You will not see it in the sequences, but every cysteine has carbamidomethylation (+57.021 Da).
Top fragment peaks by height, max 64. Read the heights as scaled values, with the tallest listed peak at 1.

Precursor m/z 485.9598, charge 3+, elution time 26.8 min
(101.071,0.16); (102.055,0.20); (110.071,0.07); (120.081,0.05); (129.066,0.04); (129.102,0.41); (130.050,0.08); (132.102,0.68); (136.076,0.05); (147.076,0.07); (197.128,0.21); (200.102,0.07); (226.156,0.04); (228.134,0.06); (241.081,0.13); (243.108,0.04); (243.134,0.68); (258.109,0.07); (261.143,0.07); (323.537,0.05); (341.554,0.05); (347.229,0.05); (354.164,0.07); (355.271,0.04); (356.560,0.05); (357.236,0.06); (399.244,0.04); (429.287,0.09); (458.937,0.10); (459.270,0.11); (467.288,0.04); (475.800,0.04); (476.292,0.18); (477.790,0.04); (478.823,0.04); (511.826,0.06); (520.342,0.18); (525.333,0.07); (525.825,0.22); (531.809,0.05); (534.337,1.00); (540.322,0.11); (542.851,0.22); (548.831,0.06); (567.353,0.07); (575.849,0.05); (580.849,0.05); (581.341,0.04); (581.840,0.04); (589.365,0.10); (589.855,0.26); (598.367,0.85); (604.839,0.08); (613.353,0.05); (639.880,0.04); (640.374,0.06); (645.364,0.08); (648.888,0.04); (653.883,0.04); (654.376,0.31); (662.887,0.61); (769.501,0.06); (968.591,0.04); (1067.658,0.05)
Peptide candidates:
* KRKKLDAQVQEL (confidence 0.90)
Molecular formula: C63H114N20O19; Calculated monoisotopic mass: 1454.8569 Da; Share of listed intensity explained: 64%; Bonds covered: 5 of 11; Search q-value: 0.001; From protein: Myosin-10 (MYH10, P35580); Location: 1253-1264; Residues whose order the peaks leave open: K1-D6, A7-Q8
Ion assignments: b9++ = 534.337, b10++ = 598.367, y2-H2O = 243.134, y1 = 132.102, b11++ = 662.887, b11-NH3++ = 654.376, b10-NH3++ = 589.855, b9-NH3++ = 525.825, E immonium = 102.055, b8-NH3++ = 476.292, Q immonium = 101.071, b10-H2O++ = 589.365, b9-H2O++ = 525.333, AQ internal = 200.102, y2 = 261.143, QE internal = 258.109, QV internal = 228.134, b6 = 769.501, b9 = 1067.658, b8 = 968.591, b11-H2O++ = 653.883, b8-H2O++ = 475.800

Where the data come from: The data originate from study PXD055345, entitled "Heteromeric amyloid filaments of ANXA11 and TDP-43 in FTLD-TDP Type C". Source species: Homo sapiens. The sample: material: prefrontal cortex, sarkosyl-insoluble filament extract; clinical group: FTLD-TDP type C; extract: sarkosyl-insoluble, chymotrypsin digest; fraction: 4. The sample was digested using chymotrypsin. Recorded with HCD fragmentation (instrument: Q Exactive Plus).